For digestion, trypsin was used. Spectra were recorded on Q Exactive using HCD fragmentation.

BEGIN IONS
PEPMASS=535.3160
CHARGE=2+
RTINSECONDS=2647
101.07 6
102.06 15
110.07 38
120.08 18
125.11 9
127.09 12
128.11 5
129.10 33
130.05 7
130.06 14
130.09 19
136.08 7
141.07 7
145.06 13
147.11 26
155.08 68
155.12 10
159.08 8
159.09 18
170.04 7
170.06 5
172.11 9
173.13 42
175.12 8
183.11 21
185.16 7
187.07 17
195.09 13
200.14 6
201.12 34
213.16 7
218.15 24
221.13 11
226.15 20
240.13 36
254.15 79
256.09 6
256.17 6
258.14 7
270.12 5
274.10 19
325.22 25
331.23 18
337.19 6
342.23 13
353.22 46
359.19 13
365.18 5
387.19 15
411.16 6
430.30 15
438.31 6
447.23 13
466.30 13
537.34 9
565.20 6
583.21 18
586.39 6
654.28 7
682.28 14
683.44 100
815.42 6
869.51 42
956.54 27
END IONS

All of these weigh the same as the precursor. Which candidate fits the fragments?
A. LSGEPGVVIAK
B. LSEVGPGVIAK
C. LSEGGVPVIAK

A.

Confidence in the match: 0.99
Interpreted peaks: y7 at 683.44; PGV internal at 254.15; PGVV internal at 353.22; a2 at 173.13; y9 at 869.51; b3-H2O at 240.13; b2 at 201.12; y1-H2O at 129.10; y10 at 956.54; y1 at 147.11; y2 at 218.15; b2-H2O at 183.11; SGE internal at 274.10; y1-NH3 at 130.09; y3 at 331.23; b4 at 387.19; y4 at 430.30; imm E at 102.06; a4 at 359.19; y7(2+) at 342.23; PGVVI internal at 466.30; PGVVIA internal at 537.34; b3 at 258.14; GVV internal at 256.17; y6 at 586.39; y2-H2O at 200.14; SGE-H2O internal at 256.09